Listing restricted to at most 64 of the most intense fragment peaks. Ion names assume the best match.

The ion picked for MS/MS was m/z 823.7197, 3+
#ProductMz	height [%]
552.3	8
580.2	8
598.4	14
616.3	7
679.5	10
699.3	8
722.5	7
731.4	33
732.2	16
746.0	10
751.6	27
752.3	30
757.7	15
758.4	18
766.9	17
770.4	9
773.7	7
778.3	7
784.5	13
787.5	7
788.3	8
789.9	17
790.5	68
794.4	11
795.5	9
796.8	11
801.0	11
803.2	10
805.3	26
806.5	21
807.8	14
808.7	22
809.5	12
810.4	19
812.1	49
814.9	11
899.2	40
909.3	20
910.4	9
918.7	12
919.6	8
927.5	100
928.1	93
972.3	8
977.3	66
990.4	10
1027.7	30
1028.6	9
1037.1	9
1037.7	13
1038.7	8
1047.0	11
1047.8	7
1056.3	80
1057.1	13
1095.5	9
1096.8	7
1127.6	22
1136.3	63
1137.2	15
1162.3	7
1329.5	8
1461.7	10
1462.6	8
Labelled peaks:
y(16)^2	927.5
y(19)^2	1056.3
y(17)^2	977.3
y(20)^2 or y(9)	1136.3
y(15)^2	899.2
y(12)^2	731.4
y(18)^2	1027.7
y(7)	909.3
y(13)^2	766.9
b(6)-18	598.4
y(6)	794.4
y(12)	1461.7
b(10)-18	990.4
y(7) iso1	910.4
y(12) iso1	1462.6
y(12)-18^2	722.5
b(20)^2	1096.8
b(21)^2	1162.3
b(6)	616.3
Proposed peptide: TPC[Carbamidomethyl]GTVGYTAPEVVKDEHYSMK
ID confidence: 0.99
Runners-up: nothing close
Chemical formula: C107H165N27O36S2; Explained intensity: 42%; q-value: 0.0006; Protein: Serine/threonine-protein kinase RCK2 (RCK2, P38623); Species: Saccharomyces cerevisiae; Stretches of unproven order: T1-C3, Y8-T9, P11-K15, E17-S20

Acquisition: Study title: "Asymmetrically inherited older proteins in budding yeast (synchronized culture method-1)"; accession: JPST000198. The sample is from Saccharomyces cerevisiae. Conditions of this sample: material: daughter cells; treatment: alpha-factor synchronization; time: one cell cycle after G1 release; fraction: fraction 10. Protein cleavage by trypsin. The mass spectrometer used for acquisition was LTQ Orbitrap. Fragments were measured at unit resolution, so match them within 0.5 m/z.